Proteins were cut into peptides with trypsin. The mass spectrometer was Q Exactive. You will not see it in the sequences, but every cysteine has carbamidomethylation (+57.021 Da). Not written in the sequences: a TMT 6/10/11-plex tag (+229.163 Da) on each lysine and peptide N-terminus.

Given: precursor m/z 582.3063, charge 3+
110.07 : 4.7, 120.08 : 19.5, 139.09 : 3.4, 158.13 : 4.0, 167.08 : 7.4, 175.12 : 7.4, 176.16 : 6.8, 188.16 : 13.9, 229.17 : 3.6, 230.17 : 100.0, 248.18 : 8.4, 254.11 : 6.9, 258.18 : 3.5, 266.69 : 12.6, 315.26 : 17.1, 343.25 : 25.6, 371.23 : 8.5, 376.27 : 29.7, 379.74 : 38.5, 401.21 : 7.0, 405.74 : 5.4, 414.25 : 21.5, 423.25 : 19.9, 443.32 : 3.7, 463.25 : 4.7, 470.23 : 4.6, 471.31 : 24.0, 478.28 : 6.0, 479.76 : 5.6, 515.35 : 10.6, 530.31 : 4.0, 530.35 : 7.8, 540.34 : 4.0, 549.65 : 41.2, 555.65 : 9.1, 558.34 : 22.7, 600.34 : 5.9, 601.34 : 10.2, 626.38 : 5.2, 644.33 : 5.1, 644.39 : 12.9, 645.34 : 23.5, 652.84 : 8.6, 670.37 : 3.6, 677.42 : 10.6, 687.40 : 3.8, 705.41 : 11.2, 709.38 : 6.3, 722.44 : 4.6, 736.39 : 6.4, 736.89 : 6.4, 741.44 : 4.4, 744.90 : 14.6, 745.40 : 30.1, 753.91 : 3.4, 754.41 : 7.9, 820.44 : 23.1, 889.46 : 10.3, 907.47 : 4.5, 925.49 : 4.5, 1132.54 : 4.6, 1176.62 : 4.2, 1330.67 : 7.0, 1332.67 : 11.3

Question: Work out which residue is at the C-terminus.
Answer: Lysine, i.e. K.

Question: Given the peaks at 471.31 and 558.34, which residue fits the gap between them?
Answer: Difference 87.03, in line with serine (S) (residue mass 87.03).

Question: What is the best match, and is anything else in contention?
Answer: LQSFDS(ph)PERK, probability 99%

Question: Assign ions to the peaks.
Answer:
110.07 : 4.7 ?, 120.08 : 19.5 Imm-F, 139.09 : 3.4 ?, 158.13 : 4.0 ?, 167.08 : 7.4 ?, 175.12 : 7.4 ?, 176.16 : 6.8 ?, 188.16 : 13.9 ?, 229.17 : 3.6 ?, 230.17 : 100.0 tag ion, 248.18 : 8.4 ?, 254.11 : 6.9 ?, 258.18 : 3.5 y2-NH3^2+, 266.69 : 12.6 y2^2+, 315.26 : 17.1 a1, 343.25 : 25.6 b1, 371.23 : 8.5 y4-NH3^2+, 376.27 : 29.7 y1, 379.74 : 38.5 y4^2+, 401.21 : 7.0 ?, 405.74 : 5.4 ?, 414.25 : 21.5 y5-H3PO4^2+, 423.25 : 19.9 ?, 443.32 : 3.7 a2, 463.25 : 4.7 ?, 470.23 : 4.6 ?, 471.31 : 24.0 b2, 478.28 : 6.0 ?, 479.76 : 5.6 ?, 515.35 : 10.6 y2-NH3, 530.31 : 4.0 ?, 530.35 : 7.8 a3, 540.34 : 4.0 b3-H2O, 549.65 : 41.2 prec-H3PO4^3+, 555.65 : 9.1 ?, 558.34 : 22.7 b3, 600.34 : 5.9 ?, 601.34 : 10.2 ?, 626.38 : 5.2 ?, 644.33 : 5.1 ?, 644.39 : 12.9 y3-NH3, 645.34 : 23.5 ?, 652.84 : 8.6 y9-H3PO4^2+, 670.37 : 3.6 ?, 677.42 : 10.6 a4, 687.40 : 3.8 b4-H2O, 705.41 : 11.2 b4, 709.38 : 6.3 ?, 722.44 : 4.6 ?, 736.39 : 6.4 ?, 736.89 : 6.4 ?, 741.44 : 4.4 y4-NH3, 744.90 : 14.6 ?, 745.40 : 30.1 ?, 753.91 : 3.4 ?, 754.41 : 7.9 ?, 820.44 : 23.1 b5, 889.46 : 10.3 b6-H3PO4, 907.47 : 4.5 ?, 925.49 : 4.5 ?, 1132.54 : 4.6 ?, 1176.62 : 4.2 y8-H3PO4, 1330.67 : 7.0 ?, 1332.67 : 11.3 ?

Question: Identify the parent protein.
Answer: RNA-binding protein 6 (RBM6, P78332), residues 1020 to 1029.